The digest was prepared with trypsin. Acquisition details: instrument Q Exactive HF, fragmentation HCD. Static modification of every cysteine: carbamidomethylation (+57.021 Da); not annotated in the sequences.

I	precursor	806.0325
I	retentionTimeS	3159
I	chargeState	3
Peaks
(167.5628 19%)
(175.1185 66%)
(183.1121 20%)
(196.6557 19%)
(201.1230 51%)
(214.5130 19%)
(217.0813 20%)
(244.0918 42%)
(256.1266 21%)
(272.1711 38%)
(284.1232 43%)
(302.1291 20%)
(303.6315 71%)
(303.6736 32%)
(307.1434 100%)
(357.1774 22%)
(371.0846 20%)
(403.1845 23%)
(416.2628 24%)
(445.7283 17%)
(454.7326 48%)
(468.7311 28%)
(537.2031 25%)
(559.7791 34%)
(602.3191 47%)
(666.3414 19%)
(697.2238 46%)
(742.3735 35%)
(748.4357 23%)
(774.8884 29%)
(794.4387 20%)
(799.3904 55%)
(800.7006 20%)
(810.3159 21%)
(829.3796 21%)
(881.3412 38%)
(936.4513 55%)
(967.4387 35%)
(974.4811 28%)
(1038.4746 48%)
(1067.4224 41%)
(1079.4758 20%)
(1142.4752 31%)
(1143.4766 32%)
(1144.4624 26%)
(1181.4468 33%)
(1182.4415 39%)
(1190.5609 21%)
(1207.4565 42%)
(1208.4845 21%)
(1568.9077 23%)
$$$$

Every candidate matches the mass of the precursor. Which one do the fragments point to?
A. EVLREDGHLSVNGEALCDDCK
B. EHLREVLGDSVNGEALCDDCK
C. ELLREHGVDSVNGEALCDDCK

Which one? A, EVLREDGHLSVNGEALCDDCK. How many b and y ions does each candidate match? 11 for A, 7 for B and 7 for C.

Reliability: 99%
Ion assignments:
- 307.1434: y2
- 936.4513: b8
- 799.3904: b7
- 201.1230: a2
- 697.2238: y5
- 1067.4224: y9
- 1182.4415: y10 M+1
- 881.3412: y7
- 742.3735: b6
- 559.7791: b10-18^2
- 1181.4468: y10
- 468.7311: b8^2
- 537.2031: y4
- 810.3159: y6
- 666.3414: b12-18^2